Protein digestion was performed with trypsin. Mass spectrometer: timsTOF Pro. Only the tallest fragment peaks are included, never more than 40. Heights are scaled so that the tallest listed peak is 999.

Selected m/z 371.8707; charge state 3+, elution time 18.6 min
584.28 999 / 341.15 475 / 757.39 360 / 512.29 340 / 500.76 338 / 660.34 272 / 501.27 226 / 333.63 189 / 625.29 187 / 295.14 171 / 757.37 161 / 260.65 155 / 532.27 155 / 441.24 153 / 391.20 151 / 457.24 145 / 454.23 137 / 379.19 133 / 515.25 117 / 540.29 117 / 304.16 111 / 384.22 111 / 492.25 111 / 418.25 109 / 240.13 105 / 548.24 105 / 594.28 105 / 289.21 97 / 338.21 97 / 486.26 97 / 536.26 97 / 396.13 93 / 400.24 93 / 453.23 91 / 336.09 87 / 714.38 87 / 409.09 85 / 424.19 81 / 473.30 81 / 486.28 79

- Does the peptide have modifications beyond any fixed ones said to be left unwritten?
  No, there is none to report.

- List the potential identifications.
  LSRPQDLER
Estimated probability: 99%
Other candidates: none

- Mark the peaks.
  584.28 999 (?) / 341.15 475 (?) / 757.39 360 (?) / 512.29 340 (?) / 500.76 338 (y8++) / 660.34 272 (y5) / 501.27 226 (?) / 333.63 189 (?) / 625.29 187 (?) / 295.14 171 (?) / 757.37 161 (y6) / 260.65 155 (?) / 532.27 155 (y4) / 441.24 153 (?) / 391.20 151 (?) / 457.24 145 (y7++) / 454.23 137 (internal PQDL) / 379.19 133 (y6++) / 515.25 117 (y4-NH3) / 540.29 117 (?) / 304.16 111 (y2) / 384.22 111 (?) / 492.25 111 (y8-NH3++) / 418.25 109 (?) / 240.13 105 (?) / 548.24 105 (?) / 594.28 105 (?) / 289.21 97 (?) / 338.21 97 (?) / 486.26 97 (?) / 536.26 97 (?) / 396.13 93 (?) / 400.24 93 (?) / 453.23 91 (?) / 336.09 87 (?) / 714.38 87 (?) / 409.09 85 (?) / 424.19 81 (?) / 473.30 81 (?) / 486.28 79 (?)

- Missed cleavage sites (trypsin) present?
  None.

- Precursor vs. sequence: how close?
  Theoretical m/z = 371.8719, thus error = -3.2 ppm.

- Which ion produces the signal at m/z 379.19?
  The peak at m/z 379.19 is assigned to y6++, which represents the last 6 residues (PQDLER), charge 2+.

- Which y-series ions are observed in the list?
  y2, y4, y5, y6, y7 and y8.